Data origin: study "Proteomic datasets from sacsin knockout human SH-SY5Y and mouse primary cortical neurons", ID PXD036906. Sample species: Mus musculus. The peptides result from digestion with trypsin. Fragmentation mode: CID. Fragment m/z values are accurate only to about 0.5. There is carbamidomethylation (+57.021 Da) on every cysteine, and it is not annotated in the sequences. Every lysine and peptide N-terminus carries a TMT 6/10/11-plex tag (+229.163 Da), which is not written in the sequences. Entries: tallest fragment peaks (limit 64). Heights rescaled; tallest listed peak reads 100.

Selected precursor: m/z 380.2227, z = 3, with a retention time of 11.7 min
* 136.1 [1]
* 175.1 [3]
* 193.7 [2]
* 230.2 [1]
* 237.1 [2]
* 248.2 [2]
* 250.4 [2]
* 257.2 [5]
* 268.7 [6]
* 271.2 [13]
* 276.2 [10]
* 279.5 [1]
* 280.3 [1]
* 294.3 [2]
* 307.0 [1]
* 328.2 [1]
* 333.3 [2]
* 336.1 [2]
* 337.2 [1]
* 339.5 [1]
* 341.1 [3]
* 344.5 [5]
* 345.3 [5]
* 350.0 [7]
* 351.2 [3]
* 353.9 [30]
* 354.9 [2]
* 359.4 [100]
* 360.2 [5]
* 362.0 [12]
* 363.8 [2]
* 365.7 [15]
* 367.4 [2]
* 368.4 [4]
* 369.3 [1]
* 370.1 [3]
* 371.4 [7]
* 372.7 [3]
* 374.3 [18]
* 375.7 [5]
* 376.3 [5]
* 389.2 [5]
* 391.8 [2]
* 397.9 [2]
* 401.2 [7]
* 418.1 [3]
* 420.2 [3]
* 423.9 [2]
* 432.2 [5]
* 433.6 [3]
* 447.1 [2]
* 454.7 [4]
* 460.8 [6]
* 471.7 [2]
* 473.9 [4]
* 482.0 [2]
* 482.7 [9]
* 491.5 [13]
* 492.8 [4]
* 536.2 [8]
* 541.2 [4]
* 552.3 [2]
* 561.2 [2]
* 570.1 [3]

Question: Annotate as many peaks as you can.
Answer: 175.1 [y1], 276.2 [y2], 374.3 [precursor-H2O+++], 389.2 [y3], 482.7 [b6++], 552.3 [y4]

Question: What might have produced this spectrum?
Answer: RSNYITR (0.98)

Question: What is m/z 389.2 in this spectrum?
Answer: The ion y3 gives the peak at m/z 389.2; it corresponds to the last 3 residues (ITR), charge 1+.

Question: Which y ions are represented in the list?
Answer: y1, y2, y3 and y4.